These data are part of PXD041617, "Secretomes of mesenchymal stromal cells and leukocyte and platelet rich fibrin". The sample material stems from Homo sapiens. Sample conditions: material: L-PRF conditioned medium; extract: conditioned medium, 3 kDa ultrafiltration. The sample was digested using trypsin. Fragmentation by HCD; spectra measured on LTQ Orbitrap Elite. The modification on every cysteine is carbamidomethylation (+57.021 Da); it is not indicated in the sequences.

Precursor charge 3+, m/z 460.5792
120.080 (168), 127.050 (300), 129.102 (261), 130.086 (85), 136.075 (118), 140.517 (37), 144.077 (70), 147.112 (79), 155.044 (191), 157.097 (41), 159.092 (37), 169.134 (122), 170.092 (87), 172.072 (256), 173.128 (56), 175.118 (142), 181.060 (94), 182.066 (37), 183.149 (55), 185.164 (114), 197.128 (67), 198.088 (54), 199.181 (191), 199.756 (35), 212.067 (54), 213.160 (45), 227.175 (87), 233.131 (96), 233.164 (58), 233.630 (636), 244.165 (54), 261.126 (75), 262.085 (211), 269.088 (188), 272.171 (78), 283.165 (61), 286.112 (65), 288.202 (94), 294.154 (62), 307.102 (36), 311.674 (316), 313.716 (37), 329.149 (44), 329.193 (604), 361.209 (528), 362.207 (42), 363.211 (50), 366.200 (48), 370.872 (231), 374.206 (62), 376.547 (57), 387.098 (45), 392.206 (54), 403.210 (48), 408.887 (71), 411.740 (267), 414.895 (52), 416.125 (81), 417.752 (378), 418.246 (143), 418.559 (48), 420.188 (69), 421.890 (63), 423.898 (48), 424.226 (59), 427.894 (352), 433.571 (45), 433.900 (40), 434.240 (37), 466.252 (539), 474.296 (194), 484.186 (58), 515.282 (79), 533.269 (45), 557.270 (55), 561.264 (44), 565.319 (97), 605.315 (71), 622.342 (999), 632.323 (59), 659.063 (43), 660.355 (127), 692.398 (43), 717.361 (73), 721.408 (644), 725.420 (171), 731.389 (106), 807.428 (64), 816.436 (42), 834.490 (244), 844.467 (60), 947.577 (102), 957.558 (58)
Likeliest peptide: GNNM[Oxidation]LLVGVHGPR 0.99
PTMs: oxidation on M4 | Calculated monoisotopic mass: 1378.7140 Da | Precursor mass error: +1.3 ppm | Share of listed intensity explained: 61% | Bonds covered: 11 of 12 | Protein: Filamin-A (FLNA, P21333) | Observed mass: 1378.716 Da | Termini: one end was not made by the enzyme | Order not fixed by the main ion series: G1-N2
Peak annotations:
129.10: int VG-CO
144.08: a2
155.04: b2-NH3
157.10: int VG
172.07: b2
175.12: y1
185.16: int LV-CO
199.18: int LL-CO
213.16: int LV
227.18: int LL
233.13: int M[Oxidation]L-CO
233.63: y4^2
261.13: int M[Oxidation]L
262.09: int NM[Oxidation]
269.09: b3-NH3
272.17: y2
283.17: y5^2
286.11: b3
294.15: int GVH
311.67: y6^2
329.19: y3
361.21: y7^2
416.13: b4-NH3
417.75: y8^2
466.25: y4
474.30: y9^2
565.32: y5
605.32: y6-NH3
622.34: y6
721.41: y7
834.49: y8
947.58: y9